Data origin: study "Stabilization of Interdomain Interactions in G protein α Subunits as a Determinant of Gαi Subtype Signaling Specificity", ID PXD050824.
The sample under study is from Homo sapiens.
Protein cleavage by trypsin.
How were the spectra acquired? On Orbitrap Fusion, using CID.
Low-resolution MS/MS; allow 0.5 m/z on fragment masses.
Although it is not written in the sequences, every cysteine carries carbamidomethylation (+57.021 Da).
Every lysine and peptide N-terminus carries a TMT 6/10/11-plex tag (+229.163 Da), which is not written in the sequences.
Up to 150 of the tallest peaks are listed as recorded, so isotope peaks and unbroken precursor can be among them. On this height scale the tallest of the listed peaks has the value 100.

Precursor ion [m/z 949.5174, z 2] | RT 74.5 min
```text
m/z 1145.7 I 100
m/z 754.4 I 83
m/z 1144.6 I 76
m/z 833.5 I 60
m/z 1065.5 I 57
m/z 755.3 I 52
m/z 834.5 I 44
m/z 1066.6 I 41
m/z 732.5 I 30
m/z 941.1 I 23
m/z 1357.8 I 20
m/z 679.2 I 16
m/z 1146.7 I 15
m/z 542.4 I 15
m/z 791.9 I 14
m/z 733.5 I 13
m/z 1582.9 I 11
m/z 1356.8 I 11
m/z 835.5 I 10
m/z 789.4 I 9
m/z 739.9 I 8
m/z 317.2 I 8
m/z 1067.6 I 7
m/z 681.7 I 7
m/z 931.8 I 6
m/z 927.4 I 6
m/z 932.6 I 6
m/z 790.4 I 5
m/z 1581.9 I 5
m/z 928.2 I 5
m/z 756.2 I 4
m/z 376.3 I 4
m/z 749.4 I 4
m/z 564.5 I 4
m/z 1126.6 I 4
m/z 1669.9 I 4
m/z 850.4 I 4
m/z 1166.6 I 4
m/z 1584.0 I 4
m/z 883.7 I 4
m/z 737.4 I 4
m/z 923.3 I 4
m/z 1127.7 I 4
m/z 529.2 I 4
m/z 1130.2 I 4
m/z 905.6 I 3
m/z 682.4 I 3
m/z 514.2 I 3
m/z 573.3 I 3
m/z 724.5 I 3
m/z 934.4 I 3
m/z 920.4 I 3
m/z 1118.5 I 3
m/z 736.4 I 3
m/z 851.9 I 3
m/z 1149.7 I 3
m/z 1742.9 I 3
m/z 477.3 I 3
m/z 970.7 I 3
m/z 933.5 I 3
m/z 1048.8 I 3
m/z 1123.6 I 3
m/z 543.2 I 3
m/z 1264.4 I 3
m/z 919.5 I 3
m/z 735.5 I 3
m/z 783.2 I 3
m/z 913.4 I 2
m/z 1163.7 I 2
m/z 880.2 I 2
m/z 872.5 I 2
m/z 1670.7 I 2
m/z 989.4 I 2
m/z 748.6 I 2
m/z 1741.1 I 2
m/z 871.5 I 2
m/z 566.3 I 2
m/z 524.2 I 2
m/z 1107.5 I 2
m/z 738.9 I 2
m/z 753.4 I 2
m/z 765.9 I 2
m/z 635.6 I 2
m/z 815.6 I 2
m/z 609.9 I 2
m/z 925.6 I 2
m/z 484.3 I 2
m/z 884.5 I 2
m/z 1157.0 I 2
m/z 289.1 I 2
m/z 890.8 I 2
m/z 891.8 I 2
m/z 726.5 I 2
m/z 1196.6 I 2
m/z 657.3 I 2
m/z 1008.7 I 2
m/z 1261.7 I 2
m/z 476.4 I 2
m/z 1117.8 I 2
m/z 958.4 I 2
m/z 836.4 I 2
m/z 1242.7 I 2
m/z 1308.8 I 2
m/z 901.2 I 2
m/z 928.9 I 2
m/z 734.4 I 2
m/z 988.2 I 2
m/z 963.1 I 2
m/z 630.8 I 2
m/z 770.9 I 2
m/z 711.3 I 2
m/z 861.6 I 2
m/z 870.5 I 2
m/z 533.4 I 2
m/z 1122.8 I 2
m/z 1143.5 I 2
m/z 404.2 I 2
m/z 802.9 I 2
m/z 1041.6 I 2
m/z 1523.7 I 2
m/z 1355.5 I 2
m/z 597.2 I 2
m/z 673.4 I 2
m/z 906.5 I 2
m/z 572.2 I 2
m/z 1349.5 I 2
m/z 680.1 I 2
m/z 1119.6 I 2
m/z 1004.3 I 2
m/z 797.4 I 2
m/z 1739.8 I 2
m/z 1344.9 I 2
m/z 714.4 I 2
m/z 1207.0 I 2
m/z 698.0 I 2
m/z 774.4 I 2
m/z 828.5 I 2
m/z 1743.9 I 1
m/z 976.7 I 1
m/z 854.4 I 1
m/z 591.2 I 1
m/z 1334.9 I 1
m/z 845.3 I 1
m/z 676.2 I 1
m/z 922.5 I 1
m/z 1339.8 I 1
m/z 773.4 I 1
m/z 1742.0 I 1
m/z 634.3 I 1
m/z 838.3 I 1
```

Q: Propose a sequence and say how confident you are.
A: {"SPQPDPVDTPASTK": "99%"}

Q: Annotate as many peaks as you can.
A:
317.2	b1
376.3	y1
477.3	y2
514.2	a3
542.4	b3
543.2	b3 iso1
564.5	y3
679.2	y11²⁺
732.5	y5
733.5	y5 iso1
736.4	b5-H2O
737.4	b5-NH3
754.4	b5
755.3	b5 iso1
815.6	y6-H2O
833.5	y6
932.6	b7-H2O
1065.5	b8
1066.6	b8 iso1
1126.6	y9-H2O
1127.7	y9-H2O iso1
1144.6	y9
1149.7	b9-NH3
1166.6	b9
1356.8	y11
1581.9	y13

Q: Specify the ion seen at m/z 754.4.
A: The signal at m/z 754.4 is annotated b5: the first 5 residues (SPQPD), charge 1+.